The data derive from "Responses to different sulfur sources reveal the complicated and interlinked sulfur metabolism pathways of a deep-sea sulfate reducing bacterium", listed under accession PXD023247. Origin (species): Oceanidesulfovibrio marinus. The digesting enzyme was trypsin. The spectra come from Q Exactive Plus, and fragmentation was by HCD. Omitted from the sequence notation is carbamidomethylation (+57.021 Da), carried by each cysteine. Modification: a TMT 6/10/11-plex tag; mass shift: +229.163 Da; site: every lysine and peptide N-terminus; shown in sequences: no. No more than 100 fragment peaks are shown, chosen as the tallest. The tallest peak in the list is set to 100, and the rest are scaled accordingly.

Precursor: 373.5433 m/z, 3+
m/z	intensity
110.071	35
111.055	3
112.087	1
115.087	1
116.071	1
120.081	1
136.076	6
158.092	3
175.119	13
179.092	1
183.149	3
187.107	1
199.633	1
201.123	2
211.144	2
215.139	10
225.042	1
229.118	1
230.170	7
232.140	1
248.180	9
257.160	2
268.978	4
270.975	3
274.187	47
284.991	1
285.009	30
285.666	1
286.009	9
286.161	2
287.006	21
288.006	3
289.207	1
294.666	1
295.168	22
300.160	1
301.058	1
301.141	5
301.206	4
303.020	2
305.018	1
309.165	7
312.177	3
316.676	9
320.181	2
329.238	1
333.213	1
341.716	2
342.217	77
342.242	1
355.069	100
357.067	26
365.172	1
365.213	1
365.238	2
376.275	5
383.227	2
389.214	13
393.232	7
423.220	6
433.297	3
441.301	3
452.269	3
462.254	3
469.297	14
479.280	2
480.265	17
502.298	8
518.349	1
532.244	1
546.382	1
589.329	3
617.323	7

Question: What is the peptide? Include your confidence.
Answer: YSHIDVR
Conf.: confident, 99%
Also possible: none

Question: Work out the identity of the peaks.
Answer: 110.071 is H immonium | 112.087 is R-NH3 immonium | 136.076 is Y immonium | 158.092 is y1-NH3 | 175.119 is y1 | 230.170 is cleaved tag | 257.160 is y2-NH3 | 274.187 is y2 | 300.160 is b3-H2O^2 | 309.165 is b3^2 | 320.181 is y5^2 | 365.238 is a1 | 389.214 is y3 | 393.232 is b1 | 423.220 is b5^2 | 452.269 is a2 | 462.254 is b2-H2O | 480.265 is b2 | 502.298 is y4 | 589.329 is a3 | 617.323 is b3